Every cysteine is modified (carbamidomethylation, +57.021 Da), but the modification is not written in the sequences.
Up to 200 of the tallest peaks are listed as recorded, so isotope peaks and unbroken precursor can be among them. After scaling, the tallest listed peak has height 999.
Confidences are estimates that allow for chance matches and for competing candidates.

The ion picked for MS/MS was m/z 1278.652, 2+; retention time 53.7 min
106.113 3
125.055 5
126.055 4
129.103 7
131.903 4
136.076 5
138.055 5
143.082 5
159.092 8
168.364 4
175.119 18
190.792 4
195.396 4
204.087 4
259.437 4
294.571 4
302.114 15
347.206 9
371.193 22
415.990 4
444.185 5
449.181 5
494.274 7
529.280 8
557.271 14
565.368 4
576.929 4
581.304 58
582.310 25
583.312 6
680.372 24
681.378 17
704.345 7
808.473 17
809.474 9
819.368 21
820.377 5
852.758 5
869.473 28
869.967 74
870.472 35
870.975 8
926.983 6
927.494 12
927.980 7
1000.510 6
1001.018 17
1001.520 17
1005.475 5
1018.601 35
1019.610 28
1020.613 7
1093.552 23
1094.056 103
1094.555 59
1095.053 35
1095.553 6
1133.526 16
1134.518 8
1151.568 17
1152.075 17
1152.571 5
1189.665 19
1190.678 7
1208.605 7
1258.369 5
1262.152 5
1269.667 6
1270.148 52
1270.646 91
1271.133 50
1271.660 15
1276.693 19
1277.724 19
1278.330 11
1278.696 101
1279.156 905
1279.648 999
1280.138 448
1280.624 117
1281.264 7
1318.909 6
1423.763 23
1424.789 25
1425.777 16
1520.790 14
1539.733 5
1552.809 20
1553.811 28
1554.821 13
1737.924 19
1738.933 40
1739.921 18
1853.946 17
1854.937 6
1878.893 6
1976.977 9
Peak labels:
  143.082 b2
  159.092 imm(W)
  175.119 y1
  347.206 y3
  371.193 b4
  449.181 int. DWF
  494.274 y4
  529.280 a5
  557.271 b5
  581.304 y5
  582.310 y5 M+1
  583.312 y5 M+2
  680.372 y6
  681.378 y6 M+1
  704.345 b6
  808.473 y7
  809.474 y7 M+1
  819.368 b7
  820.377 b7 M+1
  869.473 y16^2+
  926.983 y17^2+
  1000.510 y18^2+
  1018.601 y9
  1019.610 y9 M+1
  1020.613 y9 M+2
  1093.552 y19^2+
  1133.526 b10
  1189.665 y11
  1190.678 y11 M+1
  1270.148 precursor-NH3^2+
  1270.646 precursor-NH3^2+ M+1
  1276.693 y12
  1423.763 y13
  1552.809 y14
  1553.811 y14 M+1
  1554.821 y14 M+2
  1737.924 y16
Sequence: AAIDWFDGKEFSGNPIKVSFATR
Confidence: secure, 99%
Alternatives: n/a
Mods: none; Chemical formula: C118H174N30O34; Share of listed intensity explained: 18%; Source protein: RNA-binding protein FUS (FUS, P35637)

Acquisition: Sample: Homo sapiens. Sample details: strain: HEK293T; medium: DMEM with 10% fetal calf serum and 2 mM glutamine; method: Q Exactive, HCD, label-free. The peptides come from proteins digested with trypsin. The experiment used HCD for fragmentation.